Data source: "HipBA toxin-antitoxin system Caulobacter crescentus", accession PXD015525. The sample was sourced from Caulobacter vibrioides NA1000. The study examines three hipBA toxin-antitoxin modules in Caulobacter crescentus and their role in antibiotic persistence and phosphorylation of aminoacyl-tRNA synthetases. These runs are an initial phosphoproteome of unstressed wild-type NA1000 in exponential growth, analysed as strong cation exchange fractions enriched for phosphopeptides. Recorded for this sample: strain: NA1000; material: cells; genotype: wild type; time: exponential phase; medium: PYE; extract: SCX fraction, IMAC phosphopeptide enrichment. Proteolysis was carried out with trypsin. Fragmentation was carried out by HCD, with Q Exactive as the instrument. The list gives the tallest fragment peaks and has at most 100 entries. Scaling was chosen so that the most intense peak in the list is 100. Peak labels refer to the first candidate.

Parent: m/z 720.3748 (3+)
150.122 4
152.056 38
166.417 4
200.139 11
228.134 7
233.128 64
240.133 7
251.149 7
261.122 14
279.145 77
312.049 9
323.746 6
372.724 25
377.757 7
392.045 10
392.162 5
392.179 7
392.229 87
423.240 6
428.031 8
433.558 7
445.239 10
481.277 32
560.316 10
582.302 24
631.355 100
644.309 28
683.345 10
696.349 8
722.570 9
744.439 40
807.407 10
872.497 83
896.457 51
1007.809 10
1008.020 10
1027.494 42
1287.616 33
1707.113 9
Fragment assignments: 631.355 [b6], 392.229 [b3], 872.497 [b8], 279.145 [b2], 233.128 [int(PY-CO)], 896.457 [y10], 1027.494 [y11], 744.439 [b7], 1287.616 [y13], 481.277 [int(PAALQ)], 644.309 [y13(2+)], 372.724 [b7(2+)], 582.302 [y6], 261.122 [int(PY)], 683.345 [y7], 560.316 [b5], 445.239 [y5], 228.134 [int(IGG)], 240.133 [int(PAA)], 251.149 [a2], 392.162 [int(PYM)]
Plausible peptides:
- [+27.9949]-IHIPAALQPYMGGVTHIGGQA: 85%
Theoretical neutral mass: 2158.0993 Da | Mass error: +1.5 ppm | Share of listed intensity explained: 81% | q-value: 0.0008 | Precursor neutral mass: 2158.103 Da | Residues the ladder does not order: I1-H2, P4-A5, P9-Y10, G12-V14, I17-A21